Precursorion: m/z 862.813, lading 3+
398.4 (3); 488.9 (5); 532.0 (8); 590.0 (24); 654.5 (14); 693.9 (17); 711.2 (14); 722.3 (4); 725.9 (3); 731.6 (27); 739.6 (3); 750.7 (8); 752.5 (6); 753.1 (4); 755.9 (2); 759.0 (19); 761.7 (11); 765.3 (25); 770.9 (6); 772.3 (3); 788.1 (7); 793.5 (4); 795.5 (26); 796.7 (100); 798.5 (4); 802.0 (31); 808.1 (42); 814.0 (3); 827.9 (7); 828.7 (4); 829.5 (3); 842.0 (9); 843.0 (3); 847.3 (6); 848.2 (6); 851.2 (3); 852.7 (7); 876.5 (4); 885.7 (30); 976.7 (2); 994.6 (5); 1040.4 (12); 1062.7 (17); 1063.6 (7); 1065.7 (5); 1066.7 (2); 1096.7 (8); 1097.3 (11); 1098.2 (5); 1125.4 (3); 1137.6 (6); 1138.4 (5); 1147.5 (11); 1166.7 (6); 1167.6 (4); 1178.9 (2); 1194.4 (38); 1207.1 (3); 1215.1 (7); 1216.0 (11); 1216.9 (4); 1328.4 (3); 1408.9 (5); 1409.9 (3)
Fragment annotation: 994.6: y_6; 1065.7: y_7; 1166.7: y_8; 1408.9: y_10; 750.7: b_2; 590.0: b_6^2+; 654.5: b_7^2+; 711.2: b_8^2+; 761.7: b_9^2+; 796.7: b_10^2+; 1040.4: b_12^2+; 693.9: b_12^3+; 1096.7: b_13^2+; 731.6: b_13^3+; 1147.5: b_14^2+; 765.3: b_14^3+; 808.1: b_15^3+; 802.0: b_15-18^3+; 1066.7: y_7 isotope; 1167.6: y_8 isotope; 1409.9: y_10 isotope
Assignment: [+229.1629]-YK[+229.1629]PESDELTAEK[+229.1629]ITQF (prob. 0.99)
PTMs: a TMT 6/10/11-plex tag on the N-terminus, a TMT 6/10/11-plex tag on K2 and a TMT 6/10/11-plex tag on K12 | Explained intensity: 54% | Bonds covered: 10 of 15 | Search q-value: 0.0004 | Order not fixed by the main ion series: Y1-K2, P3-D6, E11-K12

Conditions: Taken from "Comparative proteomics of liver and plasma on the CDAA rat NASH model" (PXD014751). The sample was sourced from Rattus norvegicus. Protein cleavage by trypsin. The instrument in this experiment was Orbitrap Fusion Lumos; ions were fragmented by CID. Fragment tolerance: 0.5 m/z.